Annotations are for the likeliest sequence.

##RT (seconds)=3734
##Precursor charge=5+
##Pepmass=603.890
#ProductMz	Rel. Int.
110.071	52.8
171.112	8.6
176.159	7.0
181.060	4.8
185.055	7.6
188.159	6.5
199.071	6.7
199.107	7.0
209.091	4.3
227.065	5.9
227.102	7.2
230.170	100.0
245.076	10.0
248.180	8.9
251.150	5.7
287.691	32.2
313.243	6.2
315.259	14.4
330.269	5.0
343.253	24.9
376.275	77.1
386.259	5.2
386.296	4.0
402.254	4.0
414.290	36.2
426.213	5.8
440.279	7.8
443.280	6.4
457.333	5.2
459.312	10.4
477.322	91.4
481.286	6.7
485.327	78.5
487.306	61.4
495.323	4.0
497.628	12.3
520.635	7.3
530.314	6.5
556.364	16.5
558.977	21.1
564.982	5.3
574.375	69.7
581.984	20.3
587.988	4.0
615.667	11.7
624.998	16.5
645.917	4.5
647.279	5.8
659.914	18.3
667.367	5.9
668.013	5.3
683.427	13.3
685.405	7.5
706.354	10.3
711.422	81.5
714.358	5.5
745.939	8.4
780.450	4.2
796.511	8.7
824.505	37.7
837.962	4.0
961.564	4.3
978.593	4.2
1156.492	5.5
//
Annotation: y1 = 376.275 | y2 = 477.322 | y3 = 574.375 | y3²⁺ = 287.691 | b1 = 343.253 | b2 = 414.290 | b3 = 485.327 | b5 = 711.422 | b6 = 824.505 | b7 = 961.564 | b7²⁺ = 481.286 | b8²⁺ = 659.914 | b8³⁺ = 440.279 | b10²⁺ = 745.939 | b10³⁺ = 497.628 | y2-H2O = 459.312 | y3-H2O = 556.364 | y4-H2O = 685.405 | b11-H3PO4²⁺ = 780.450 | b12-H3PO4²⁺ = 837.962 | a1 = 315.259 | a2 = 386.296 | a3 = 457.333 | a5 = 683.427 | a6 = 796.511 | internal-PT-CO = 171.112 | internal-PT = 199.107 | internal-PE-H2O = 209.091 | internal-ED-H2O = 227.065 | internal-PE = 227.102 | internal-ED = 245.076 | internal-LH = 251.150 | internal-HK[+229.1629] = 495.323 | internal-K[+229.1629]GD = 530.314 | internal-HK[+229.1629]GD = 667.367 | immonium H = 110.071 | tag ion = 230.170
Candidate: [+229.1629]-IAAPELHK[+229.1629]GDS[+79.9663]DS[+79.9663]EEDEPTK[+229.1629]
Conf.: near certain, 99%
PTMs: a TMT 6/10/11-plex tag on the N-terminus, a TMT 6/10/11-plex tag on K8, phosphorylation on S11, phosphorylation on S13 and a TMT 6/10/11-plex tag on K20
Calculated mass: 3014.4131 Da
Matched intensity: 77%
Protein: Proline-rich protein PRCC (PRCC, Q92733)
Residues: 147-166
Order not shown by the fragments: P4-E5, G9-D10, S11-E17

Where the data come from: Organism of origin: Homo sapiens. Conditions of this sample: strain: KKU-100; material: biliary tract cancer cells; extract: IMAC phosphopeptide enrichment. Peptides were generated by digestion with trypsin. Mass spectrometer: Q Exactive.